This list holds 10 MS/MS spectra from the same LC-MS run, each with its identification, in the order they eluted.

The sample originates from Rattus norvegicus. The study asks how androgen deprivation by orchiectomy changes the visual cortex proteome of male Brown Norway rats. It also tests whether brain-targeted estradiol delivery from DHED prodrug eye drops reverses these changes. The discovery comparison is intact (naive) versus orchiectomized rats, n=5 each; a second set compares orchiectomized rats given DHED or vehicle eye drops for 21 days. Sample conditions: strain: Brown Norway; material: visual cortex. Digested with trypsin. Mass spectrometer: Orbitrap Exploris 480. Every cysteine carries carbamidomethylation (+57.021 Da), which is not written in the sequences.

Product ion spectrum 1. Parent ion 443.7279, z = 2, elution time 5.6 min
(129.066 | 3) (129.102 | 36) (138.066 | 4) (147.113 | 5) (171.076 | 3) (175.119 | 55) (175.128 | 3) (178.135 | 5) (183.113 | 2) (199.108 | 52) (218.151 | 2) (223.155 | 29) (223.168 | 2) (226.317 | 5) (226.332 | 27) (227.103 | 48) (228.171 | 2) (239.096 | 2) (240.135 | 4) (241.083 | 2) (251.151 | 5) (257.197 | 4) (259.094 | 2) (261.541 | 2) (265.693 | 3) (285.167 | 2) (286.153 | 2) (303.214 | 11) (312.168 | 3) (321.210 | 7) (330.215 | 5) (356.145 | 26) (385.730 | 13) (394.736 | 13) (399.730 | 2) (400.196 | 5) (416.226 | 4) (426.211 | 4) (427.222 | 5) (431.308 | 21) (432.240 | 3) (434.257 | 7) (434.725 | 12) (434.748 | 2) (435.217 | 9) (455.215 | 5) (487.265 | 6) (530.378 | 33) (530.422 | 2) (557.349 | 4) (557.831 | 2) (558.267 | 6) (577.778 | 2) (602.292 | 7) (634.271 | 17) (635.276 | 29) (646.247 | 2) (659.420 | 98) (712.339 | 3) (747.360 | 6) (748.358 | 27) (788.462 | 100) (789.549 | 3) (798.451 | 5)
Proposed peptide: QRDASPGR
Assignment confidence: high, 90%
Modifications: none; Elemental formula: C34H59N15O13; Matched intensity: 14%; Cleavages seen: 5 of 7; Measured neutral mass: 885.441 Da; Stretches of unproven order: Q1-R2, P6-G7
What each peak is:
175.12 y(1)
416.23 y(4)
487.27 y(5)
602.29 y(6)
285.17 b(2)
400.20 b(3)
558.27 b(5)
712.34 b(7)
312.17 y(3)-NH3
434.73 parent-H2O 2+
435.22 parent-NH3 2+

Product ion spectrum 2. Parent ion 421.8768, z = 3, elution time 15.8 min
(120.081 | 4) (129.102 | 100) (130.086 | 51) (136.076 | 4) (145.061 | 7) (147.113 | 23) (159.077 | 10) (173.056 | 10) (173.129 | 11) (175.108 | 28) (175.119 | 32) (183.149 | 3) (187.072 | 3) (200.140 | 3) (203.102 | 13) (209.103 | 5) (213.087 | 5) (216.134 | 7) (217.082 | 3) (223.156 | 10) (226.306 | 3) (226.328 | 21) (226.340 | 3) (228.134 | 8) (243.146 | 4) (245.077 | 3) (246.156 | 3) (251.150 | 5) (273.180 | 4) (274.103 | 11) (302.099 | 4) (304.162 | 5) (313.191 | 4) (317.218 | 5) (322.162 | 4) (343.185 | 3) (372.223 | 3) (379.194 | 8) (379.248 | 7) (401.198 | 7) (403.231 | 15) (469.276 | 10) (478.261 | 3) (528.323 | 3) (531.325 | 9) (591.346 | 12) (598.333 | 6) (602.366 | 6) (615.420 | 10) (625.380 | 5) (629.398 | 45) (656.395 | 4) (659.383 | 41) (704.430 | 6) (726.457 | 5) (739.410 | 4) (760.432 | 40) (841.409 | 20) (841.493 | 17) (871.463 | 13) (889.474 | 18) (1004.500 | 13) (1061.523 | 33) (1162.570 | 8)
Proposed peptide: TTGDETGAKVER
Assignment confidence: very high, 99%
Modifications: none; Elemental formula: C50H86N16O22; Matched intensity: 36%; Cleavages seen: 11 of 11; Measured neutral mass: 1262.609 Da; Stretches of unproven order: none
What each peak is:
175.12 y(1)
304.16 y(2)
403.23 y(3)
531.33 y(4)
602.37 y(5)
659.38 y(6)
760.43 y(7)
889.47 y(8)
1004.50 y(9)
1061.52 y(10)
1162.57 y(11)
203.10 b(2)
871.46 y(8)-H2O
175.11 a(2)
274.10 internal TGD
302.10 internal GDE

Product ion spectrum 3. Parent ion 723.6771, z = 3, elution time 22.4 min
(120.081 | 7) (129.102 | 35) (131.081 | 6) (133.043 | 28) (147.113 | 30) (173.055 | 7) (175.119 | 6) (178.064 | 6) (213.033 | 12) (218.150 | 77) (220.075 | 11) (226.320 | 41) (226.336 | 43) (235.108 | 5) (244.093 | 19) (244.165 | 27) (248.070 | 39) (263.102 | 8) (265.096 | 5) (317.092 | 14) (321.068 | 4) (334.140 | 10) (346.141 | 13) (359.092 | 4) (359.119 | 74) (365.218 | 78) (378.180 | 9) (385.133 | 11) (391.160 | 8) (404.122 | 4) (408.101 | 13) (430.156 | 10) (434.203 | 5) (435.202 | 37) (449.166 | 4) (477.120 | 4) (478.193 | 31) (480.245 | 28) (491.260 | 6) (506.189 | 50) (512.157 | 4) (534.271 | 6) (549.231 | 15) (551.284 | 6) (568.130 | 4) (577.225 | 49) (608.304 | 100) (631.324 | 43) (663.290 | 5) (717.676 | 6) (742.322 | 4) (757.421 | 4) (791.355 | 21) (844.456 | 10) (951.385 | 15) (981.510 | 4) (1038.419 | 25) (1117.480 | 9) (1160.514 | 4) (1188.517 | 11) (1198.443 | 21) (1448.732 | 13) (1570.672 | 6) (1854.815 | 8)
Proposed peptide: VAREEDSGSGEAHSASVQGAPK
Assignment confidence: high, 90%
Modifications: none; Elemental formula: C87H141N29O36; Matched intensity: 14%; Cleavages seen: 9 of 21; Measured neutral mass: 2168.009 Da; Stretches of unproven order: V1-E11, V17-G19
What each peak is:
147.11 y(1)
244.17 y(2)
757.42 y(8)
844.46 y(9)
981.51 y(10)
491.26 y(10) 2+
1117.48 b(11)
1188.52 b(12)
663.29 b(13) 2+
742.32 b(15) 2+
1570.67 b(16)
1854.82 b(19)
129.10 y(1)-H2O
1160.51 a(12)
717.68 parent-H2O 3+
Apparently also in the isolation window: SCCSCCPVGCAK, 2+, precursor 723.26. Ions: y(2) 218.15, b(2) 248.07, y(3) 378.18, b(3) 408.10, y(4) 435.20, y(5) 534.27, y(6) 631.32, y(7) 791.36, y(8) 951.39, y(9) 1038.42, y(10) 1198.44

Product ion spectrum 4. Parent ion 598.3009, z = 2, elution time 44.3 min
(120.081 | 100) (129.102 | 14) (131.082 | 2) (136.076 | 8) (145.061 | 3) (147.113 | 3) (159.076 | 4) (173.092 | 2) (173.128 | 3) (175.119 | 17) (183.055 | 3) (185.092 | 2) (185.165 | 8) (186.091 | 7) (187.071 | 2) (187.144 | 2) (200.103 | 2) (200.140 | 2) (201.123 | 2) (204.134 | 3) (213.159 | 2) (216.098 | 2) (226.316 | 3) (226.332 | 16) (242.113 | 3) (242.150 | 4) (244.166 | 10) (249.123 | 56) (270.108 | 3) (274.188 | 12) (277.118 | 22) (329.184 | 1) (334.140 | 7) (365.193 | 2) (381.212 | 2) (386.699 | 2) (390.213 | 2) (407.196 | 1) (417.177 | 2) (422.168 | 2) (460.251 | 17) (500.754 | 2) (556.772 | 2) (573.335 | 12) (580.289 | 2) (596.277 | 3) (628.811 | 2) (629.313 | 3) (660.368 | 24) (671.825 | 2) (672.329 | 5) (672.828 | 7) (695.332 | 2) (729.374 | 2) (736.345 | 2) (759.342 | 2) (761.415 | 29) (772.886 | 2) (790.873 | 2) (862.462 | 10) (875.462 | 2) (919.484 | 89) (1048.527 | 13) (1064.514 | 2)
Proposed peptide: FEGTTSLGEVR
Assignment confidence: very high, 99%
Modifications: none; Elemental formula: C51H82N14O19; Matched intensity: 74%; Cleavages seen: 9 of 10; Measured neutral mass: 1194.587 Da; Stretches of unproven order: G8-E9
What each peak is:
175.12 y(1)
274.19 y(2)
460.25 y(4)
573.34 y(5)
660.37 y(6)
761.42 y(7)
381.21 y(7) 2+
862.46 y(8)
919.48 y(9)
1048.53 y(10)
277.12 b(2)
334.14 b(3)
736.35 b(7)
417.18 b(4)-H2O
249.12 a(2)
131.08 internal GT-CO
159.08 internal GT
173.13 internal SL-CO
187.07 internal EG
201.12 internal SL
120.08 imm(F)

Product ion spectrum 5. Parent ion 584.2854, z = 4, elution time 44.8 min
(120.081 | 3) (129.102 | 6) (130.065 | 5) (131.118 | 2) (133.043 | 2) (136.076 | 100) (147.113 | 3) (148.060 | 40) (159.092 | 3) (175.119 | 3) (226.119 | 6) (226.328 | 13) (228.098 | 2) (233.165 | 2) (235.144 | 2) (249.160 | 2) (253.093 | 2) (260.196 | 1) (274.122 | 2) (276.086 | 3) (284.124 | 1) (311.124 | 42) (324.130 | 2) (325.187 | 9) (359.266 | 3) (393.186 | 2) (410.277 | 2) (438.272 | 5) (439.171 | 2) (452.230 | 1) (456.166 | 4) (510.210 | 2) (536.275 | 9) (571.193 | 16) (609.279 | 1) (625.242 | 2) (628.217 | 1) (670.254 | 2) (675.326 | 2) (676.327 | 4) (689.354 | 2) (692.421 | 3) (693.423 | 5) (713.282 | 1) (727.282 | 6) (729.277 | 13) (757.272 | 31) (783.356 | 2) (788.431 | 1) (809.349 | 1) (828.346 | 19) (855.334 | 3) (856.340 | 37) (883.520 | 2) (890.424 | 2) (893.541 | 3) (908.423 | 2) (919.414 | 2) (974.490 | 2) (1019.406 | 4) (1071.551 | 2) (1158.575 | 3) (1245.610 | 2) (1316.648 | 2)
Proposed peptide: EFKEAGEQVASSPADVAEKADR
Assignment confidence: high, 90%
Modifications: none; Elemental formula: C98H156N28O38; Matched intensity: 7%; Cleavages seen: 10 of 21; Measured neutral mass: 2333.112 Da; Stretches of unproven order: E1-Q8, A17-D21
What each peak is:
175.12 y(1)
689.35 y(6)
788.43 y(7)
452.23 y(8) 2+
974.49 y(9)
1071.55 y(10)
536.28 y(10) 2+
1158.58 y(11)
1245.61 y(12)
1316.65 y(13)
919.41 b(8)
120.08 imm(F)
Apparently also in the isolation window: SCAHDWVYE, 2+, precursor 583.73. Ions: y(1) 148.06, y(2) 311.12, b(4) 456.17, b(5) 571.19, b(6) 757.27, b(7) 856.34, b(8) 1019.41

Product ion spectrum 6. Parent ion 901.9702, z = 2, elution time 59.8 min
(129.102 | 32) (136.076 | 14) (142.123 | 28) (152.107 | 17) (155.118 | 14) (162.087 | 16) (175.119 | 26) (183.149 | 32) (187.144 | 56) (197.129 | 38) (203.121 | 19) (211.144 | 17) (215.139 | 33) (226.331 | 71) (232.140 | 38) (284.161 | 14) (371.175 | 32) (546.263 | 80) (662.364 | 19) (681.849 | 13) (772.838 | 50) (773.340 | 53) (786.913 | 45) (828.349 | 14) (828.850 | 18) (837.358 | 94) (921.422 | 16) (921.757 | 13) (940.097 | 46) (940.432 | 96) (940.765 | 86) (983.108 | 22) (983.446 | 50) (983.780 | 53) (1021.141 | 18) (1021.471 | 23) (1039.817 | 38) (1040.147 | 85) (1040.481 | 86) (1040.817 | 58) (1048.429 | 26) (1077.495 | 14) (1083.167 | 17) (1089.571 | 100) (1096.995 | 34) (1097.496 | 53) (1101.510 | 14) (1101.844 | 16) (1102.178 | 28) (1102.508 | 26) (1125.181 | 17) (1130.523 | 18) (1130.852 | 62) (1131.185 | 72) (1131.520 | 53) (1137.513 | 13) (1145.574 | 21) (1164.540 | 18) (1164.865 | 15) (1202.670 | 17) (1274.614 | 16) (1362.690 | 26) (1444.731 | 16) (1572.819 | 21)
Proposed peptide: VMPICLPSKDYVAPGR
Assignment confidence: high, 90%
Modifications: only the fixed ones; Elemental formula: C80H131N21O22S2; Matched intensity: 15%; Cleavages seen: 7 of 15; Measured neutral mass: 1801.926 Da; Stretches of unproven order: V1-M2, P3-I4, P7-D10, Y11-P14
What each peak is:
175.12 y(1)
232.14 y(2)
662.36 y(6)
1089.57 y(10)
1202.67 y(11)
1362.69 y(12)
681.85 y(12) 2+
1572.82 y(14)
786.91 y(14) 2+
203.12 a(2)
136.08 imm(Y)

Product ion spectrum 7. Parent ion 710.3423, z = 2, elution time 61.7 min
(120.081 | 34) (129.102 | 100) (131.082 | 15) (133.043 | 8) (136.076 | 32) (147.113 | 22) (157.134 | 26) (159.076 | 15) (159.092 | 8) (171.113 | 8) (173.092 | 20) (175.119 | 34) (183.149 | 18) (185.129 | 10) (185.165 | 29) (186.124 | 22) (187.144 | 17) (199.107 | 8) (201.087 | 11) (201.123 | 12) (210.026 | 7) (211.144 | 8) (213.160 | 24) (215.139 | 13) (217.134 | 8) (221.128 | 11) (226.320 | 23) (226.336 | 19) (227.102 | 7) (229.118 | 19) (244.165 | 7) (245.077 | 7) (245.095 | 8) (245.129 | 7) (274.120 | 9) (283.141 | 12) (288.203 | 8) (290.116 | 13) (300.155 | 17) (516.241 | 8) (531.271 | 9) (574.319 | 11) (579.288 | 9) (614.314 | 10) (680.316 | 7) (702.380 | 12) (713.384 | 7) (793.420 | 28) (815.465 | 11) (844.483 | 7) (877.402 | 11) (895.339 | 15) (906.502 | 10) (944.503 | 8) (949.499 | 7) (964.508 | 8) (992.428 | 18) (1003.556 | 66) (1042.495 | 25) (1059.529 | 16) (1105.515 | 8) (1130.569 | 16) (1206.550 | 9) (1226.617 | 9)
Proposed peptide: SAMADEIQAQLDK
Assignment confidence: very high, 99%
Modifications: none; Elemental formula: C58H98N16O23S; Matched intensity: 26%; Cleavages seen: 8 of 12; Measured neutral mass: 1418.670 Da; Stretches of unproven order: S1-A2, A9-D12
What each peak is:
147.11 y(1)
574.32 y(5)
702.38 y(6)
815.47 y(7)
944.50 y(8)
1059.53 y(9)
1130.57 y(10)
159.08 b(2)
290.12 b(3)
129.10 y(1)-H2O
1042.50 y(9)-NH3
131.08 a(2)
Apparently also in the isolation window: VLTLDTMNPCVR, 2+, precursor 709.86. Ions: y(1) 175.12, b(2) 213.16, y(4) 531.27, y(7) 877.40, y(8) 992.43, y(9) 1105.52

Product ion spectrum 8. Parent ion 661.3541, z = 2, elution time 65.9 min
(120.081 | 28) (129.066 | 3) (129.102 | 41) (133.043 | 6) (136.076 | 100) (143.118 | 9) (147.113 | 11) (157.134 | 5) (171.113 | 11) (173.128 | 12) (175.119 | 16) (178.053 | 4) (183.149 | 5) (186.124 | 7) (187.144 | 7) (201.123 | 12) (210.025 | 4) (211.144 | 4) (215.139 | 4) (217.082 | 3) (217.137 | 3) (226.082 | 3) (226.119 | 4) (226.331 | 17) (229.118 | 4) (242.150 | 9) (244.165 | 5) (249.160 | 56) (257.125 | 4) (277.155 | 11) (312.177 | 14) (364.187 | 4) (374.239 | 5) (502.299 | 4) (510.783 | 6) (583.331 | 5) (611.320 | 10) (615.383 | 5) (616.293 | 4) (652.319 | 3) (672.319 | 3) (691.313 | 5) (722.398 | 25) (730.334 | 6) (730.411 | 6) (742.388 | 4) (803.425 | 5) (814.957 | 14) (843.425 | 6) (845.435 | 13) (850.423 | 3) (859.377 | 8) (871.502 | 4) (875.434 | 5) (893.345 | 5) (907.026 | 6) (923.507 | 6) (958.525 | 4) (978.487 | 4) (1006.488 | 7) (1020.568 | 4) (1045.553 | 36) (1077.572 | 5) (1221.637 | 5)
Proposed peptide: YISLDDLQQVK
Assignment confidence: very high, 99%
Modifications: none; Elemental formula: C59H96N14O20; Matched intensity: 45%; Cleavages seen: 8 of 10; Measured neutral mass: 1320.694 Da; Stretches of unproven order: Y1-I2, Q9-V10
What each peak is:
147.11 y(1)
374.24 y(3)
502.30 y(4)
615.38 y(5)
730.41 y(6)
845.44 y(7)
958.53 y(8)
1045.55 y(9)
277.16 b(2)
364.19 b(3)
129.10 y(1)-H2O
249.16 a(2)
136.08 imm(Y)
Apparently also in the isolation window: VEVRPMMYVALTYDHR, 3+, precursor 660.66. Ions: y(1) 175.12, b(2) 229.12, y(2) 312.18, y(5) 691.31, b(7) 843.43, y(7) 875.43, b(8) 1006.49

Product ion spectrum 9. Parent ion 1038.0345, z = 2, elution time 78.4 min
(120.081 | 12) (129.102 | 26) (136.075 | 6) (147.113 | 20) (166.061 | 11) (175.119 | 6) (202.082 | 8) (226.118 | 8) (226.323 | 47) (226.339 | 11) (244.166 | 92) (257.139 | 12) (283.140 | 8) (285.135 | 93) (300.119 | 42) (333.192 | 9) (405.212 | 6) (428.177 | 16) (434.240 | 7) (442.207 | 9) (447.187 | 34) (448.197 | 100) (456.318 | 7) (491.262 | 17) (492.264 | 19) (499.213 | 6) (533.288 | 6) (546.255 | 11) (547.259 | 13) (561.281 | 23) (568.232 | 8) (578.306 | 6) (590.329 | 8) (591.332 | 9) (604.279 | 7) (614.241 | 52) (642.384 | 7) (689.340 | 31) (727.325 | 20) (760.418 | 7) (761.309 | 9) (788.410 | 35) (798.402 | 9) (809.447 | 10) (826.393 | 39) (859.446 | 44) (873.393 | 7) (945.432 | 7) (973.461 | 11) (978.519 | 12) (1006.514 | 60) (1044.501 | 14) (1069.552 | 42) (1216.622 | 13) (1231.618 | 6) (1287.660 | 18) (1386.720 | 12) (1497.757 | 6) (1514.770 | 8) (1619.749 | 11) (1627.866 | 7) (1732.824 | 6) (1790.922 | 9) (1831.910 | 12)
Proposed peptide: FHYLQVAFPGASDADLVPK
Assignment confidence: very high, 99%
Modifications: none; Elemental formula: C98H143N23O27; Matched intensity: 62%; Cleavages seen: 13 of 18; Measured neutral mass: 2074.054 Da; Stretches of unproven order: F1-H2, P9-A11, S12-D13, A14-D15
What each peak is:
147.11 y(1)
244.17 y(2)
456.32 y(4)
642.38 y(6)
1069.55 y(11)
1216.62 y(12)
1287.66 y(13)
1386.72 y(14)
1627.87 y(16)
1790.92 y(17)
285.14 b(2)
448.20 b(3)
561.28 b(4)
689.34 b(5)
788.41 b(6)
859.45 b(7)
1006.51 b(8)
1231.62 b(11)
1619.75 b(15)
1732.82 b(16)
1831.91 b(17)
129.10 y(1)-H2O
1497.76 y(15)-NH3
257.14 a(2)
533.29 a(4)
760.42 a(6)
978.52 a(8)
226.12 internal PGA
405.21 internal YLQ
428.18 internal PGASD
499.21 internal PGASDA
120.08 imm(F)
136.08 imm(Y)

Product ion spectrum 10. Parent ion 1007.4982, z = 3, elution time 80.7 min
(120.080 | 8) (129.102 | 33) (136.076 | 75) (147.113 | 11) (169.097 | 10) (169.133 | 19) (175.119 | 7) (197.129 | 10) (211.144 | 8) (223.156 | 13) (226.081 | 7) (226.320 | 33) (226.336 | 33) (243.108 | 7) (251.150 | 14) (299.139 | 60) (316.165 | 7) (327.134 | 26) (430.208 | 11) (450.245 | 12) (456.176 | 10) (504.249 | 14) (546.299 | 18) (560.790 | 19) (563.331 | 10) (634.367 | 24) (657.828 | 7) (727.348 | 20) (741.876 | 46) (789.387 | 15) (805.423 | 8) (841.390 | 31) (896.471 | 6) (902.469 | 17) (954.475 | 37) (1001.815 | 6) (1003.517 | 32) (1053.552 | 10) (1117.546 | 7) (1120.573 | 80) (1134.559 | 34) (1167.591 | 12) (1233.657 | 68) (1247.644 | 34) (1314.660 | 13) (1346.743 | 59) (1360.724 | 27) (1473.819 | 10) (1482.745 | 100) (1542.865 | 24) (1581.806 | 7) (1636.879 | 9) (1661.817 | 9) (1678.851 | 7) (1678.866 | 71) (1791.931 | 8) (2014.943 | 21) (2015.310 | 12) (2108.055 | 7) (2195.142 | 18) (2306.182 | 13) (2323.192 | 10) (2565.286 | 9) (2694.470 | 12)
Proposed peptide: YYENQQSDLDKYIILMTLQDRNEK
Assignment confidence: very high, 99%
Modifications: none; Elemental formula: C132H206N34O45S; Matched intensity: 33%; Cleavages seen: 14 of 23; Measured neutral mass: 3019.473 Da; Stretches of unproven order: N4-Q5, S7-K11, Q19-D20, R21-E23
What each peak is:
147.11 y(1)
546.30 y(4)
789.39 y(6)
902.47 y(7)
1003.52 y(8)
1134.56 y(9)
1247.64 y(10)
1360.72 y(11)
1473.82 y(12)
1636.88 y(13)
2195.14 y(18)
2323.19 y(19)
2565.29 y(21)
327.13 b(2)
456.18 b(3)
129.10 y(1)-H2O
2306.18 y(19)-NH3
299.14 a(2)
1001.82 parent-NH3 3+
136.08 imm(Y)